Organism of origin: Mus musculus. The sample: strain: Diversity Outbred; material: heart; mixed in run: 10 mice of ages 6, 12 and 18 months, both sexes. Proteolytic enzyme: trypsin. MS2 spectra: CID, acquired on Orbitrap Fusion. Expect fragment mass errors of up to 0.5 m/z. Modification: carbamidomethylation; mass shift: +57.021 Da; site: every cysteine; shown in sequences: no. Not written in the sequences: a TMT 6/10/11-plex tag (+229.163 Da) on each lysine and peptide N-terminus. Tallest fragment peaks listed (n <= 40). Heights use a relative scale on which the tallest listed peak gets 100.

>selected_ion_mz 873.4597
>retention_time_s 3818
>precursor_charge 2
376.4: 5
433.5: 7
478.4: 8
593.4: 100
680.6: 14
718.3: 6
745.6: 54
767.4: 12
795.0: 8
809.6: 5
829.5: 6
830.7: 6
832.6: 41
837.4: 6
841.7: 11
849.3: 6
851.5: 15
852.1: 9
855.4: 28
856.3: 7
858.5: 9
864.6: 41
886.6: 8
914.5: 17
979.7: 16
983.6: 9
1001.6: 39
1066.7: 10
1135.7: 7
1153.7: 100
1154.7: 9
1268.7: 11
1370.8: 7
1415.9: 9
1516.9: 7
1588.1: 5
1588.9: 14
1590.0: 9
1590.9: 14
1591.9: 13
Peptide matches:
  TFDSSFSPNTGK | high, 99%
Calculated monoisotopic mass: 1744.9038 Da; Error: +0.6 ppm; Intensity explained: 74%; Bonds covered: 9 of 11; Protein: Non-selective voltage-gated ion channel VDAC1 (Vdac1, Q60932); Measured neutral mass: 1744.905 Da; Residues whose order the peaks leave open: P8-T10
Fragment ions: {"376.4": "y1", "433.5": "y2", "478.4": "b2", "593.4": "b3", "680.6": "b4", "745.6": "y5", "767.4": "b5", "832.6": "y6", "864.6": "precursor-H2O 2+", "886.6": "a6", "914.5": "b6", "979.7": "y7", "983.6": "b7-H2O", "1001.6": "b7", "1066.7": "y8", "1135.7": "y9-H2O", "1153.7": "y9", "1154.7": "y9 M+1", "1268.7": "y10", "1370.8": "b11", "1415.9": "y11"}